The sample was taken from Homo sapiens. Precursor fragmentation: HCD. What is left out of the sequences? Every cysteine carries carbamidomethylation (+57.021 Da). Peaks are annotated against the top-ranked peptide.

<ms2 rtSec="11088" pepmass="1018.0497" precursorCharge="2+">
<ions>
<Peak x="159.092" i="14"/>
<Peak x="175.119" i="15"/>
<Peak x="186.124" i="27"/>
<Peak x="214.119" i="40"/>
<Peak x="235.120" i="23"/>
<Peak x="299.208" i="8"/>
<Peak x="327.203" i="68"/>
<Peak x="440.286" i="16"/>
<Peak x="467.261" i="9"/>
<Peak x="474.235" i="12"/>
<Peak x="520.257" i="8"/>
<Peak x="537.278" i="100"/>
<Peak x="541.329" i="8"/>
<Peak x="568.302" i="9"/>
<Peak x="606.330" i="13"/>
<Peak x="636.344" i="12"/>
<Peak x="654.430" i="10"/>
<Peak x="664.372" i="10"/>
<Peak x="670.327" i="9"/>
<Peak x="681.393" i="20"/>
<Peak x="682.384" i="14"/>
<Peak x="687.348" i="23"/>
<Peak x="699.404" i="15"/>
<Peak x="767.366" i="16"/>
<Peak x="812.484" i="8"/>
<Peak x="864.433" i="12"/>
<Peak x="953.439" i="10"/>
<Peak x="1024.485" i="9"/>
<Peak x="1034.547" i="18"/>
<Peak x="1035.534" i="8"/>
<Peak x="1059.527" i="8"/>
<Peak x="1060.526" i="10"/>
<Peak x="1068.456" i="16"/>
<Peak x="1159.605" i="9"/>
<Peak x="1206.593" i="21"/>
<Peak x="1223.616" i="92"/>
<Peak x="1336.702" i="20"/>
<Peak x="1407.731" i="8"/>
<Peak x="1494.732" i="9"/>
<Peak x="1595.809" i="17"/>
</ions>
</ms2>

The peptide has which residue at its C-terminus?
Residue: asparagine (N).

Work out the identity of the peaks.
a2 = 186.12, b2 = 214.12, int. PH = 235.12, a3 = 299.21, b3 = 327.20, b4 = 440.29, int. PYVN = 474.24, y5-NH3 = 520.26, y5 = 537.28, b5 = 541.33, y6 = 636.34, b7-H2O = 681.39, b7-NH3 = 682.38, int. PYVNNV = 687.35, b7 = 699.40, b8 = 812.48, y8 = 864.43, y11-NH3 = 1206.59, y11 = 1223.62, y12 = 1336.70, y13 = 1407.73, y15 = 1595.81

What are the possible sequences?
1. NVLITSALPYVNNVPHLGN: almost certain